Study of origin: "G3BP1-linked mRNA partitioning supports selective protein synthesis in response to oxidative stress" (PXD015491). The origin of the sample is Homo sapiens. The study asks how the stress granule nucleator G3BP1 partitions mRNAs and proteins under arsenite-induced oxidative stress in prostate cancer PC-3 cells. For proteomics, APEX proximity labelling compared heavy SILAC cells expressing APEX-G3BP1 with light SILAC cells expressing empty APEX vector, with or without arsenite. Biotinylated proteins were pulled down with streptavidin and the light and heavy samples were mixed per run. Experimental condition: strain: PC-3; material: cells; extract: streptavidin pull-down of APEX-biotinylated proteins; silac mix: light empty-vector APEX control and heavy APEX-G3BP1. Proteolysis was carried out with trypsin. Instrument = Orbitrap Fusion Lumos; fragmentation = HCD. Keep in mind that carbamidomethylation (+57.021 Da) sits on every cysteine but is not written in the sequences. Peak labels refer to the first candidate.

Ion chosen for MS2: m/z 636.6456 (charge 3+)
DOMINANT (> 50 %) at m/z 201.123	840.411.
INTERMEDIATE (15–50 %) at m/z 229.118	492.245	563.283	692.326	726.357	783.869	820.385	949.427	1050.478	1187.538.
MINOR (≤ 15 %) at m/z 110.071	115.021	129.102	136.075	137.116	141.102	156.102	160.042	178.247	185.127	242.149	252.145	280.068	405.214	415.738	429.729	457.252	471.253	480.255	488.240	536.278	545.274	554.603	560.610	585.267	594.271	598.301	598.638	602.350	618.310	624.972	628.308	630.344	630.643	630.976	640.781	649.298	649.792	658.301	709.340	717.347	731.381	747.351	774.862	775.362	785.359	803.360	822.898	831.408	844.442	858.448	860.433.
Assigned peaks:
y1 +R[Label:13C(6)15N(4)]	185.127
y2 +G	242.149
y3 +Y	405.214
y4 +S	492.245
y5 +A	563.283
y6 +E	692.326
y7 +Q	820.385
y8 +E	949.427
y9 +T	1050.478
y10 +H	1187.538
y10++	594.271
y11++ +Q	658.301
y12++ +K[Label:13C(6)15N(2)]	726.357
y13++ +D	783.869
y14++ +I	840.411
y14+++	560.610
y15+++ +I	598.301
b2 +DI	229.118
b7++	429.729
b8++ +T	480.255
y5-H2O	545.274
y7-NH3	803.360
y10-H2O++	585.267
y11-H2O++	649.298
y11-NH3++	649.792
y12-H2O++	717.347
y13-H2O++	774.862
y13-NH3++	775.362
y14-H2O++	831.408
b8-H2O++	471.253
a2	201.123
prec-H2O+++	630.643
prec-NH3+++	630.976
DK[Label:13C(6)15N(2)] internal	252.145
immonium H	110.071
immonium Y	136.075
y15+++ iso1	598.638
Peptide matches:
#1 DIIDK[Label:13C(6)15N(2)]QHTEQEASYGR[Label:13C(6)15N(4)] (prob. 99%)
Mods: a heavy SILAC label on K5 and a heavy SILAC label on R16
Precursor error: +0.5 ppm
Share of listed intensity explained: 82%
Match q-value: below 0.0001
Stretches of unproven order: none